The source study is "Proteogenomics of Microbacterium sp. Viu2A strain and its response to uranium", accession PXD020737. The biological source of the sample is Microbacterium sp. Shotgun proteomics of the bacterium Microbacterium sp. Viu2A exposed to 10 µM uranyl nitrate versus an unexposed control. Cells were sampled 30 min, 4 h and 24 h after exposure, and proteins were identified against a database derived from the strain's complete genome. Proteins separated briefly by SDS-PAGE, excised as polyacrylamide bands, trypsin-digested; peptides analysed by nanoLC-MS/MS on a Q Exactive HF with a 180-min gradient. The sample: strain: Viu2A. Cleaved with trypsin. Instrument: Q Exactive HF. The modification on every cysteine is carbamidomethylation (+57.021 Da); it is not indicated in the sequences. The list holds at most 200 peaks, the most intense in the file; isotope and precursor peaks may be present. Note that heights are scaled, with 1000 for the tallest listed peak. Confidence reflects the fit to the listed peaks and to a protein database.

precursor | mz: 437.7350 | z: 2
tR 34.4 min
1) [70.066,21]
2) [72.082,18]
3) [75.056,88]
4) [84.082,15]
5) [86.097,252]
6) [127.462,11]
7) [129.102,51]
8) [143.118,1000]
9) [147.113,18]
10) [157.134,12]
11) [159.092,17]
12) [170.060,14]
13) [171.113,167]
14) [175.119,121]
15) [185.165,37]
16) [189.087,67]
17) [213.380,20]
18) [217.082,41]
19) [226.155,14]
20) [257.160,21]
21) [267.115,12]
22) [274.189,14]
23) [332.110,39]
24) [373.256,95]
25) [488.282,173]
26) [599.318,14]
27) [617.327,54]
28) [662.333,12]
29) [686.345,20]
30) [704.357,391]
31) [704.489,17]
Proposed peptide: GISEDVVR - 0.99
Formula: C36H63N11O14; Monoisotopic mass: 873.4556 Da; Intensity explained: 87%; Backbone bonds with an ion: 6 of 7; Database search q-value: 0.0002; Neutral mass: 873.455 Da
Marked peaks: 72.082 is imm. V, 86.097 is imm. L/I, 143.118 is a2, 171.113 is b2, 175.119 is y1, 189.087 is int SE-CO, 217.082 is int SE, 257.160 is y2-NH3, 274.189 is y2, 332.110 is int SED, 373.256 is y3, 488.282 is y4, 599.318 is y5-H2O, 617.327 is y5, 686.345 is y6-H2O, 704.357 is y6